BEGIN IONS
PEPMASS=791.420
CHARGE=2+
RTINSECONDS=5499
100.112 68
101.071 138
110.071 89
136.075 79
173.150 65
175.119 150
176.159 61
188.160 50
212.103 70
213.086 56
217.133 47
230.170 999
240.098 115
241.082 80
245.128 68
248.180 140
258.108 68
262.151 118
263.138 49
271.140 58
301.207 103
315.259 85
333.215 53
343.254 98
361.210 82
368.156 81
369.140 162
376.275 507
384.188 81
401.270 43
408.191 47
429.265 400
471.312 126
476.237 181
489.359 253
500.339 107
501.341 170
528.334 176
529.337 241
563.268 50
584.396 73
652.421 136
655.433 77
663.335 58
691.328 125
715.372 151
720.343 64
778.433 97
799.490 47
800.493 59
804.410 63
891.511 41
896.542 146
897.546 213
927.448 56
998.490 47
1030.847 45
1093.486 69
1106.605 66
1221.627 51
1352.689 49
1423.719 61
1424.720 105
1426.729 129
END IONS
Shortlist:
* [TMT6plex]-MDSQIC[Carbamidomethyl]ELK[TMT6plex] (near certain, 99%)
Mods: a TMT 6/10/11-plex tag on the N-terminus, carbamidomethylation on C6 and a TMT 6/10/11-plex tag on K9
Elemental formula: C61[13C]8H118N14[15N]2O21S2
Monoisotopic mass: 1580.8308 Da
From protein: Cerebral dopamine neurotrophic factor (Cdnf, Q8CC36)
Protein positions: 119-127
Taxon: Mus musculus
Neutral mass: 1580.825 Da
Order not shown by the fragments: C6-E7
Matched peaks:
| m/z | ion |
|---|---|
| 101.07 | immonium Q |
| 230.17 | cleaved tag |
| 333.22 | a1 |
| 361.21 | b1 |
| 376.28 | y1 |
| 476.24 | b2 |
| 489.36 | y2 |
| 563.27 | b3 |
| 663.34 | a4 |
| 691.33 | b4 |
| 778.43 | y4 |
| 804.41 | b5 |
| 891.51 | y5 |
| 1093.49 | b7 |
| 1106.61 | y7 |
| 1221.63 | y8 |
Probably co-isolated: [TMT6plex]-IQIAPDSGGLPER (2+), giving y1 175.12, b2 471.31, b3 584.40, b4 655.43, y7 715.37, y9 927.45, y10 998.49

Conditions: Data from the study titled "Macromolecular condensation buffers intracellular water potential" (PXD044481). The sample was taken from Mus musculus. Recorded for this sample: material: primary lung fibroblasts; tmt channels: control, hypoosmotic, hyperosmotic, low temperature, high temperature (duplicates) mixed in one run. enzyme=trypsin. Fragmentation: HCD; instrument: Q Exactive.